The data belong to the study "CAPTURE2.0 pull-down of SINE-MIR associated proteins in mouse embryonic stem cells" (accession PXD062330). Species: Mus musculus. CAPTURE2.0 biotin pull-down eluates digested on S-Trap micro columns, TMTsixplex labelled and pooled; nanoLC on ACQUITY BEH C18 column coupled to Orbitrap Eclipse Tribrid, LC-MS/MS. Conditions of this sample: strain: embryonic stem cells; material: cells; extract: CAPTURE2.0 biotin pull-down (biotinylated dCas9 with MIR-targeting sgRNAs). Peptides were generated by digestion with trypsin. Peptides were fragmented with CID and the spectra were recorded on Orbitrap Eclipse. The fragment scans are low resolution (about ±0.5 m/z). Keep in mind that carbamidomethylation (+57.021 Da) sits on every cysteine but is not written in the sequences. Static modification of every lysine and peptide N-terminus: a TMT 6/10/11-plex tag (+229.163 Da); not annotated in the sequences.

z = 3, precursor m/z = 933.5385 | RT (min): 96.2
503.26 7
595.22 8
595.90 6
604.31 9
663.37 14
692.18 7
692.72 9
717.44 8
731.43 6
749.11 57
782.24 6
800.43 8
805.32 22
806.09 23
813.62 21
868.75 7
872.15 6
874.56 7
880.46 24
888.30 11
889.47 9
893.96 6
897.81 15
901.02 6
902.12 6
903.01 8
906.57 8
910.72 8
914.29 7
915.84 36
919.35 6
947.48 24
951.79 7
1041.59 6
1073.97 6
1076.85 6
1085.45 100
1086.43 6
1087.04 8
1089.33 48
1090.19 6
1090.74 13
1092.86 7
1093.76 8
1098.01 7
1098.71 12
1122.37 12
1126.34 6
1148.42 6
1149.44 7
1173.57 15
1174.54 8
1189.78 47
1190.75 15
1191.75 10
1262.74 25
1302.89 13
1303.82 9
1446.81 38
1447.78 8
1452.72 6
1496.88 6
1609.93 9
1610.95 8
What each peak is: y4 at 503.26; y5 +T at 604.31; y6 +L at 717.44; y7 +Y at 880.46; y10 +PVL at 1189.78; y11 +I at 1302.89; y14++ +PLI at 813.62; b5 at 800.43; b6 +F at 947.48; b8 +PE at 1173.57; b11 +PLI at 1496.88; b11++ at 749.11; b12 +I at 1609.93; b12++ at 805.32; b16++ at 1041.59; b17-H2O++ at 1089.33; b8 iso1 at 1174.54; y10 iso1 at 1190.75; y11 iso1 at 1303.82; b12 iso1 at 1610.95
Putative peptide: QNLQSFPEPLIIPVLYLTNLTR
ID confidence: 0.90
PTMs: only the fixed ones; Formula: C128[13C]4H213N30[15N]O35; Theoretical neutral mass: 2797.5945 Da; Matched intensity: 41%; Backbone bonds with an ion: 9 of 21; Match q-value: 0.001; Protein: Bromodomain adjacent to zinc finger domain protein 1A (Baz1a, O88379); Observed mass: 2797.594 Da